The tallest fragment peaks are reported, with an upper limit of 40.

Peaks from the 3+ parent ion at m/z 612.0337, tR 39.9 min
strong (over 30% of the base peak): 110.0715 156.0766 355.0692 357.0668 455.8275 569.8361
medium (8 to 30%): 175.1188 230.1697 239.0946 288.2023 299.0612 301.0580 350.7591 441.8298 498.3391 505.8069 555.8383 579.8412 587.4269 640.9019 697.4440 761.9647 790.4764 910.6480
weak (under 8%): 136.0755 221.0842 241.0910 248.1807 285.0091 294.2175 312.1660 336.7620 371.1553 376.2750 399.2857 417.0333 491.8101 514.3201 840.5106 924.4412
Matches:
- [TMT6plex]-K[TMT6plex]LPIPGTDLEGVH	high, 99%
PTMs: a TMT 6/10/11-plex tag on the N-terminus and a TMT 6/10/11-plex tag on K1; Molecular formula: C78[13C]8H142N18[15N]2O23; Intensity explained: 47%; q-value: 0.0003; Observed mass: 1833.079 Da
Fragment matches: y1 156.08, y3 312.17, y9 924.44, b1 587.43, b1(2+) 294.22, b2(2+) 350.76, b3(2+) 399.29, b4 910.65, b4(2+) 455.83, b8(2+) 640.90, b9(2+) 697.44, b10(2+) 761.96, b11(2+) 790.48, internal PGTD 371.16, immonium H 110.07, cleaved tag 230.17

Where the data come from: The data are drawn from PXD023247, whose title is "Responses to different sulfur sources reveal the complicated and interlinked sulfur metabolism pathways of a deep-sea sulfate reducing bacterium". The sample was prepared from Oceanidesulfovibrio marinus. The sample: run type: fraction series; strain: CS1; material: cells. Protein cleavage by trypsin. Fragmentation by HCD; spectra measured on Q Exactive Plus.